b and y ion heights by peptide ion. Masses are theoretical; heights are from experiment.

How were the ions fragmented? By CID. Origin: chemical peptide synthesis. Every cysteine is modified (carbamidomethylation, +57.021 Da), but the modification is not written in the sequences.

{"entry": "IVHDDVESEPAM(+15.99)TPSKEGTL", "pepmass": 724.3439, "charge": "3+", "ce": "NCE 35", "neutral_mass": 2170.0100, "peakList": [[233.15, 1.0, "y2"], [350.22, 2.0, "b3"], [366.20, 6.0, "y7²⁺"], [416.72, 6.0, "y8²⁺"], [419.21, 2.0, "y4"], [465.25, 1.0, "b4"], [490.24, 6.0, "y9²⁺"], [512.73, 6.0, "b9²⁺"], [547.31, 5.0, "y5"], [561.26, 8.0, "b10²⁺"], [574.29, 100.0, "y11²⁺"], [580.27, 1.0, "b5"], [596.78, 13.0, "b11²⁺"], [634.34, 3.0, "y6"], [638.81, 3.0, "y12²⁺"], [670.30, 26.0, "b12²⁺"], [679.34, 5.0, "b6"], [682.32, 5.0, "y13²⁺"], [731.39, 38.0, "y7"], [746.85, 3.0, "y14²⁺"], [796.38, 1.0, "y15²⁺"], [808.38, 14.0, "b7"], [812.86, 4.0, "b15²⁺"], [832.44, 23.0, "y8"], [876.91, 13.0, "b16²⁺"], [895.42, 7.0, "b8"], [911.41, 2.0, "y17²⁺"], [941.43, 10.0, "b17²⁺"], [969.94, 27.0, "b18²⁺"], [979.48, 7.0, "y9"], [1020.46, 70.0, "b19²⁺"], [1024.46, 90.0, "b9"], [1050.51, 2.0, "y10"], [1147.57, 6.0, "y11"], [1192.55, 12.0, "b11"], [1339.58, 3.0, "b12"], [1440.63, 4.0, "b13"]]}

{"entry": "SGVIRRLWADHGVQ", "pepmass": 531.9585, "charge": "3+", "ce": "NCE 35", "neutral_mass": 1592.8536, "peakList": [[246.14, 2.0, "y2"], [303.17, 1.0, "y3"], [440.23, 3.0, "y4"], [520.31, 3.0, "b9²⁺"], [577.83, 28.0, "b10²⁺"], [646.35, 20.0, "b11²⁺"], [674.87, 27.0, "b12²⁺"], [675.87, 32.0, "y11²⁺"], [724.40, 100.0, "b13²⁺"], [725.41, 97.0, "y12²⁺"]]}

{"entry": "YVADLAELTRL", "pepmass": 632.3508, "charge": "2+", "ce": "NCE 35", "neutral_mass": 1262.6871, "peakList": [[263.14, 12.4, "b2"], [288.20, 13.4, "y2"], [316.19, 2.1, "y5²⁺"], [334.18, 3.1, "b3"], [389.25, 14.4, "y3"], [449.20, 7.2, "b4"], [501.28, 5.2, "y9²⁺"], [502.33, 21.7, "y4"], [550.82, 2.1, "y10²⁺"], [562.29, 12.4, "b5"], [566.80, 100.0, "b10²⁺"], [702.41, 26.8, "y6"], [762.37, 9.3, "b7"], [815.50, 9.3, "y7"], [875.45, 12.4, "b8"], [930.53, 9.3, "y8"], [976.50, 10.3, "b9"], [1001.56, 47.4, "y9"], [1132.60, 3.1, "b10"]]}

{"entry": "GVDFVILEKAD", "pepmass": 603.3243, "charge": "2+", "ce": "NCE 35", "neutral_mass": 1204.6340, "peakList": [[205.08, 9.0, "y2"], [272.12, 2.0, "b3"], [333.18, 18.0, "y3"], [419.19, 6.0, "b4"], [462.22, 25.0, "y4"], [501.29, 52.0, "b9²⁺"], [518.26, 33.0, "b5"], [525.28, 10.0, "y9²⁺"], [536.81, 100.0, "b10²⁺"], [574.81, 11.0, "y10²⁺"], [575.30, 37.0, "y5"], [631.34, 31.0, "b6"], [688.39, 37.0, "y6"], [744.43, 22.0, "b7"], [787.46, 10.0, "y7"], [873.47, 38.0, "b8"], [934.52, 3.0, "y8"], [1001.57, 33.0, "b9"], [1049.55, 8.0, "y9"], [1072.60, 33.0, "b10"]]}

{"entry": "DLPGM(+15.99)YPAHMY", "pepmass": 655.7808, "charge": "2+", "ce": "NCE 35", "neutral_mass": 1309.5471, "peakList": [[493.20, 1.0, "y8²⁺"], [530.23, 1.0, "b5"], [541.73, 100.0, "y9²⁺"], [565.24, 17.0, "b10²⁺"], [618.27, 4.0, "y5"], [693.29, 1.0, "b6"], [781.33, 4.0, "y6"], [1082.44, 4.0, "y9"]]}

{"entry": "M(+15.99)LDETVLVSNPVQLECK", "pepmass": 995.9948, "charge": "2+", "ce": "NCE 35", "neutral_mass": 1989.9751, "peakList": [[307.14, 4.0, "y2"], [376.15, 1.0, "b3"], [436.19, 6.0, "y3"], [505.20, 4.0, "b4"], [549.27, 11.0, "y4"], [606.24, 3.0, "b5"], [677.33, 13.0, "y5"], [705.31, 13.0, "b6"], [743.90, 1.0, "y13²⁺"], [776.40, 2.0, "y6"], [808.42, 1.0, "y14²⁺"], [818.40, 20.0, "b7"], [873.45, 47.0, "y7"], [917.46, 38.0, "b8"], [922.48, 3.0, "y16²⁺"], [987.49, 36.0, "y8"], [1004.50, 2.0, "b9"], [1074.52, 100.0, "y9"], [1118.54, 11.0, "b10"], [1173.59, 39.0, "y10"], [1286.68, 38.0, "y11"], [1314.66, 6.0, "b12"], [1385.75, 5.0, "y12"], [1442.72, 9.0, "b13"], [1486.79, 5.0, "y13"], [1555.80, 10.0, "b14"], [1615.84, 1.0, "y14"], [1684.85, 6.0, "b15"], [1730.86, 2.0, "y15"]]}

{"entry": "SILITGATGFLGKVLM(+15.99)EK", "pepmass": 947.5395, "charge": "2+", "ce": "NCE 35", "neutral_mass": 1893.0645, "peakList": [[314.21, 20.0, "b3"], [423.19, 13.3, "y3"], [427.29, 13.3, "b4"], [528.34, 20.0, "b5"], [536.27, 20.0, "y4"], [569.32, 6.7, "y10²⁺"], [630.37, 13.3, "b13²⁺"], [635.34, 26.7, "y5"], [655.36, 13.3, "y12²⁺"], [656.40, 6.7, "b7"], [679.91, 6.7, "b14²⁺"], [683.87, 20.0, "y13²⁺"], [734.40, 53.3, "y14²⁺"], [736.45, 6.7, "b15²⁺"], [757.45, 33.3, "b8"], [763.44, 73.3, "y6"], [790.94, 53.3, "y15²⁺"], [809.97, 13.3, "b16²⁺"], [814.47, 13.3, "b9"], [820.46, 66.7, "y7"], [847.48, 80.0, "y16²⁺"], [874.49, 40.0, "b17²⁺"], [933.54, 53.3, "y8"], [961.54, 13.3, "b10"], [1074.62, 26.7, "b11"], [1080.61, 20.0, "y9"], [1131.64, 20.0, "b12"], [1137.63, 100.0, "y10"], [1238.68, 73.3, "y11"], [1259.74, 6.7, "b13"], [1309.72, 33.3, "y12"], [1358.80, 46.7, "b14"], [1366.74, 73.3, "y13"], [1467.79, 66.7, "y14"], [1471.89, 20.0, "b15"], [1580.87, 6.7, "y15"], [1618.92, 13.3, "b16"], [1747.97, 6.7, "b17"]]}

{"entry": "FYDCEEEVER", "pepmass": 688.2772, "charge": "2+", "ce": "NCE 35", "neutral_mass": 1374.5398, "peakList": [[304.16, 11.0, "y2"], [311.14, 14.0, "b2"], [403.23, 13.0, "y3"], [426.17, 12.0, "b3"], [475.70, 1.0, "y7²⁺"], [532.27, 15.0, "y4"], [533.21, 7.0, "y8²⁺"], [586.20, 4.0, "b4"], [614.74, 12.0, "y9²⁺"], [661.32, 22.0, "y5"], [715.24, 6.0, "b5"], [790.36, 16.0, "y6"], [844.28, 7.0, "b6"], [950.39, 27.0, "y7"], [973.32, 7.0, "b7"], [1065.42, 100.0, "y8"], [1072.39, 11.0, "b8"], [1201.44, 5.0, "b9"], [1228.48, 3.0, "y9"]]}

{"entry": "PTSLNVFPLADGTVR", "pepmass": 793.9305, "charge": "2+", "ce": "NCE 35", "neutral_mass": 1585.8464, "peakList": [[286.14, 2.0, "b3"], [375.24, 1.0, "y3"], [399.22, 3.0, "b4"], [414.73, 3.0, "y8²⁺"], [432.26, 11.0, "y4"], [488.27, 2.0, "y9²⁺"], [513.27, 7.0, "b5"], [547.28, 7.0, "y5"], [594.82, 5.0, "y11²⁺"], [612.34, 26.0, "b6"], [618.32, 5.0, "y6"], [651.36, 1.0, "y12²⁺"], [694.88, 3.0, "y13²⁺"], [731.40, 5.0, "y7"], [745.40, 1.0, "y14²⁺"], [759.40, 21.0, "b7"], [828.46, 82.0, "y8"], [969.54, 1.0, "b9"], [975.53, 100.0, "y9"], [1040.58, 2.0, "b10"], [1074.59, 18.0, "y10"], [1155.60, 8.0, "b11"], [1188.64, 22.0, "y11"], [1212.63, 3.0, "b12"], [1301.72, 3.0, "y12"], [1388.75, 5.0, "y13"], [1412.74, 1.0, "b14"]]}